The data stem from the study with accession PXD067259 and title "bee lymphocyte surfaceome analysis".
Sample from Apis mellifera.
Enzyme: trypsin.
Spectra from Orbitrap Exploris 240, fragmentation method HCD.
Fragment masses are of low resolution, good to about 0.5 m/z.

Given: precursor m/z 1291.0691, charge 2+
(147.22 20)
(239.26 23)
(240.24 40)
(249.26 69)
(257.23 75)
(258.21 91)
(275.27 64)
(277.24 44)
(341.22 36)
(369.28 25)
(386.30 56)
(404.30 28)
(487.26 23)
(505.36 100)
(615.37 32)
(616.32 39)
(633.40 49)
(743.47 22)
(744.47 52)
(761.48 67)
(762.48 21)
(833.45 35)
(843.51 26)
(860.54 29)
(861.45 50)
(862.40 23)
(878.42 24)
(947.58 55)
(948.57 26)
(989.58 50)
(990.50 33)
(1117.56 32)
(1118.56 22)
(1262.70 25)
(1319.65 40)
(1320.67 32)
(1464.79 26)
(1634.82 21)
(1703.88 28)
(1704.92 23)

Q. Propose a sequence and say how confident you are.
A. YIMDNSHQQSDWESVQQTEQK
Certainty: 99%

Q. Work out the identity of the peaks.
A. 147.22: y1, 249.26: a2, 257.23: y2-H2O, 258.21: y2-NH3, 275.27: y2, 277.24: b2, 386.30: y3-H2O, 404.30: y3, 487.26: y4-H2O, 505.36: y4, 615.37: y5-H2O, 633.40: y5, 743.47: y6-H2O, 744.47: y6-NH3 or b12-H2O^2, 761.48: y6, 762.48: y6 iso1, 833.45: a7, 843.51: y7-NH3 or b7-H2O, 860.54: y7, 861.45: b7, 862.40: b7 iso1, 947.58: y8, 948.57: y8 iso1, 989.58: b8, 990.50: b8 iso1, 1117.56: b9, 1118.56: b9 iso1, 1262.70: y10, 1319.65: b11, 1320.67: b11 iso1, 1464.79: y12, 1634.82: b13, 1703.88: y14-NH3, 1704.92: y14-NH3 iso1

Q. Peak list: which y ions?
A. y1, y2, y3, y4, y5, y6, y7, y8, y10 and y12.

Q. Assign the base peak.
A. m/z 505.36 is y4: the last 4 residues (TEQK), charge 1+.

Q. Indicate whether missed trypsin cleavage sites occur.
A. Missed cleavages: none.